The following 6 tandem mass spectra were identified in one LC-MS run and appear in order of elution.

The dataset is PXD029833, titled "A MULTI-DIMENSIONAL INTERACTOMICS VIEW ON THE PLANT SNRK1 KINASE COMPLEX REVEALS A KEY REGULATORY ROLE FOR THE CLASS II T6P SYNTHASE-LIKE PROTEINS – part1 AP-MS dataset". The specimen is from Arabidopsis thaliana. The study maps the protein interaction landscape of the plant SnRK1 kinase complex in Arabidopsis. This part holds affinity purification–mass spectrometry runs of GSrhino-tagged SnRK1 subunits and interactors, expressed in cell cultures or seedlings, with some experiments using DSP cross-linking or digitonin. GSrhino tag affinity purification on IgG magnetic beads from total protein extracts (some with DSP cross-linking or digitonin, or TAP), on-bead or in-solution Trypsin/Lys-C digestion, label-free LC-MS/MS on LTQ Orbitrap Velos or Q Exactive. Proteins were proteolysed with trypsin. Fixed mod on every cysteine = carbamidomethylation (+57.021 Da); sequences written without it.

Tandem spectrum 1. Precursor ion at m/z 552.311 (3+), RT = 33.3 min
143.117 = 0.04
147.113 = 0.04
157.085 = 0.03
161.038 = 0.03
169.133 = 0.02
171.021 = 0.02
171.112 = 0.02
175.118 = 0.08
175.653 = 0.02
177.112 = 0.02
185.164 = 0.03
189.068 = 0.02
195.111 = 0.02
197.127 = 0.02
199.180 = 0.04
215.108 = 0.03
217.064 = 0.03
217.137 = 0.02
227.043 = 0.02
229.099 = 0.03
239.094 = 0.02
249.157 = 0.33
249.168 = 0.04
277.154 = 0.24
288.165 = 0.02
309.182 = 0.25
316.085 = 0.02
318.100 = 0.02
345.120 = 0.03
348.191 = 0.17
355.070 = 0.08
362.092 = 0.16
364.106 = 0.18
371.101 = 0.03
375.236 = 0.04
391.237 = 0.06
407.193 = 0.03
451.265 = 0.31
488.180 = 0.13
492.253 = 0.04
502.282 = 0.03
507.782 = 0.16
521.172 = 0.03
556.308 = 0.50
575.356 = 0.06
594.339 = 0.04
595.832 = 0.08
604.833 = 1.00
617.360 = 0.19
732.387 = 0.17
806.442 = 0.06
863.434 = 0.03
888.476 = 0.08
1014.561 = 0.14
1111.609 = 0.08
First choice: YLAVPPPDTVQQAKK 90%
Interpreted peaks: int(AV-28) (143.117), y1 (147.113), int(VP-28) (169.133), int(AV) (171.112), int(PP) (195.111), int(VP) (197.127), a2 (249.157), b2 (277.154), b3 (348.191), int(PPPD) (407.193), y9^2 (507.782), y10^2 (556.308), y11-18^2 (595.832), y11^2 (604.833), y9 (1014.561), y10 (1111.609)

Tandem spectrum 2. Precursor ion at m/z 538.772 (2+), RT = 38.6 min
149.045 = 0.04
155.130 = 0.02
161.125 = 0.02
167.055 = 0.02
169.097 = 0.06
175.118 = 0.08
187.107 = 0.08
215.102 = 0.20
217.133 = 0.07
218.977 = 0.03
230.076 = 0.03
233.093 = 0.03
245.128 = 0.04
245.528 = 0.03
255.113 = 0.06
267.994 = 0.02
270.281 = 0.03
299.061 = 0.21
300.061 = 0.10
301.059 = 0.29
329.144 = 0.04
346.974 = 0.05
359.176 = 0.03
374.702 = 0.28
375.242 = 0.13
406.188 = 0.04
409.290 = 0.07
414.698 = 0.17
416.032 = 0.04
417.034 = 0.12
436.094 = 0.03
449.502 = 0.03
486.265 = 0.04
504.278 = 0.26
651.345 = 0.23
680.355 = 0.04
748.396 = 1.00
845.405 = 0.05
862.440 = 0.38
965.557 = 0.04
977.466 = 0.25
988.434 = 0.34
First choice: VDNPFESIR 99%
Interpreted peaks: y1 (175.118), a2 (187.107), b2 (215.102), int(PF-28) (217.133), int(DN) (230.076), int(PF) (245.128), b3 (329.144), y6^2 (374.702), y4-18 (486.265), y4 (504.278), y5 (651.345), y6 (748.396), y7-17 (845.405), y7 (862.440), y8 (977.466)

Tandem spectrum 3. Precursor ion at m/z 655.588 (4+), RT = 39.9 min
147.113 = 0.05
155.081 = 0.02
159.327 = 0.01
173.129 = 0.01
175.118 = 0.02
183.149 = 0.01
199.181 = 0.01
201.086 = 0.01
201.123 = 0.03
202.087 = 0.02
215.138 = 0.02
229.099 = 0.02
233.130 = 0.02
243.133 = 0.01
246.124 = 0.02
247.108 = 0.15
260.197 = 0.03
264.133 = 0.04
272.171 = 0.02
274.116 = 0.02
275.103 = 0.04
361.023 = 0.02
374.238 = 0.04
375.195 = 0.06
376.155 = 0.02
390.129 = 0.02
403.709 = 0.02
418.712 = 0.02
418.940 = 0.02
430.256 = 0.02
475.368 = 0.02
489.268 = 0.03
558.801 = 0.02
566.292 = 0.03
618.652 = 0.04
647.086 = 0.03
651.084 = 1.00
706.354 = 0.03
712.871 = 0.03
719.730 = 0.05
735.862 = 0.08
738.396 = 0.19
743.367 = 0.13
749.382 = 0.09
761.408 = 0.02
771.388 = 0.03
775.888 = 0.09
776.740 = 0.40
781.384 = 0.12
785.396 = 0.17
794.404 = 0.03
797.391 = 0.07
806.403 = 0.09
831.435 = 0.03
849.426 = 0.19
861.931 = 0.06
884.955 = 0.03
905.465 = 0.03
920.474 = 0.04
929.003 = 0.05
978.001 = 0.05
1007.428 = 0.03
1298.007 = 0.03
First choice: QYDGSGRPYPRPLVQVGPYDNLK 90%
Interpreted peaks: y1 (147.113), int(GP) (155.081), y2 (260.197), a2 (264.133), b2-18 (274.116), b2-17 (275.103), y3 (374.238), y6^2 (375.195), b3-17 (390.129), y7^2 (403.709), y4 (489.268), precursor-18^4 (651.084), b13-17^2 (735.862), y20^3 (738.396), y6 (749.382), y21^3 (776.740), b14-17^2 (785.396), y7 (806.403), b15-17^2 (849.426), y8 (905.465), b9-17 (1007.428)

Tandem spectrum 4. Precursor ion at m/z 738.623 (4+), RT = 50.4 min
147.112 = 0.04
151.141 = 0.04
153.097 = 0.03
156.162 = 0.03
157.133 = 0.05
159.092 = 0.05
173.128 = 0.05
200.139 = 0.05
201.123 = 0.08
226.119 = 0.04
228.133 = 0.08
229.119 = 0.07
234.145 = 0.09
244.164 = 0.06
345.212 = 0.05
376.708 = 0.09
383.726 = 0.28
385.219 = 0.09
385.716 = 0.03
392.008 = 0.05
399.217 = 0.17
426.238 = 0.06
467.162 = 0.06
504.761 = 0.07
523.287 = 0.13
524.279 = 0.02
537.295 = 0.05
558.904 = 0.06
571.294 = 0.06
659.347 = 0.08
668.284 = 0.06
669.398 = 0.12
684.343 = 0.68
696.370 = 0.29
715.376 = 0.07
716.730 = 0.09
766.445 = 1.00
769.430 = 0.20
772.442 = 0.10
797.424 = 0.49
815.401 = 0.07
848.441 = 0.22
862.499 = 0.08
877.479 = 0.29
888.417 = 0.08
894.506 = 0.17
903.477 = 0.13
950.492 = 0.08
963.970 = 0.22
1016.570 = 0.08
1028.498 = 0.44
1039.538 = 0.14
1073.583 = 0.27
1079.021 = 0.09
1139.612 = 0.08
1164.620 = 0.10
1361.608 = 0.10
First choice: GLRGDANIVECAYVASHVTELPFFASK 90%
Interpreted peaks: y1 (147.112), y3^2 (153.097), y2 (234.145), b8^2 (399.217), b10-17^2 (504.761), b7 (684.343), y6 (696.370), a8 (769.430), b8 (797.424), y15^2 (848.441), y17^2 (963.970), y18^2 (1028.498), y9 (1039.538)

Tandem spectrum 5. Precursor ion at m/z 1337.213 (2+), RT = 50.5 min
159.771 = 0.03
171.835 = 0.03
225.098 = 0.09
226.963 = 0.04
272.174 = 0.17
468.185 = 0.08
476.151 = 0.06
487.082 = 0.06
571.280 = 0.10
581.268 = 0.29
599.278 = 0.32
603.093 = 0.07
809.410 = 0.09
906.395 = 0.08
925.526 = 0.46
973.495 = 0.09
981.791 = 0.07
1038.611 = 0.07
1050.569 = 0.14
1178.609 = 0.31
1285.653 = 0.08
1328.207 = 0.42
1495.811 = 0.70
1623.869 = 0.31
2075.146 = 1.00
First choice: HSSSSLPILQQPICSIPLGTWVPR 90%
Interpreted peaks: b2 (225.098), y2 (272.174), b5-18 (468.185), a6 (571.280), b6-18 (581.268), b6 (599.278), b8 (809.410), y8 (925.526), y9 (1038.611), b10 (1050.569), b11 (1178.609), y11 (1285.653), precursor-18^2 (1328.207), y13 (1495.811), y14 (1623.869), y18 (2075.146)

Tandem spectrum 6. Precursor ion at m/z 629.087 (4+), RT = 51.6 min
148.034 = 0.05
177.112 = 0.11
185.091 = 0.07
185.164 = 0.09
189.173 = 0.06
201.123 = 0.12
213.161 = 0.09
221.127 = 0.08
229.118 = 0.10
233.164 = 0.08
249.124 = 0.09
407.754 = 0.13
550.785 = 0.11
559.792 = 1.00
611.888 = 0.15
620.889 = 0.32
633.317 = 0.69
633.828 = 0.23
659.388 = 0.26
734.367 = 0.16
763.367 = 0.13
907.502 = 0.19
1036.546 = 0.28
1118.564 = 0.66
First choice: KGNLFVTFEVLFPSSLTDDQKK 90%
Interpreted peaks: int(PS) (185.091), int(VL-28) (185.164), int(VT) (201.123), int(VL) (213.161), int(TF-28) (221.127), int(EV) (229.118), int(TF) (249.124), y10-18^2 (550.785), y10^2 (559.792), y5 (633.317), b6 (659.388), y6 (734.367), b8 (907.502), b9 (1036.546), y10 (1118.564)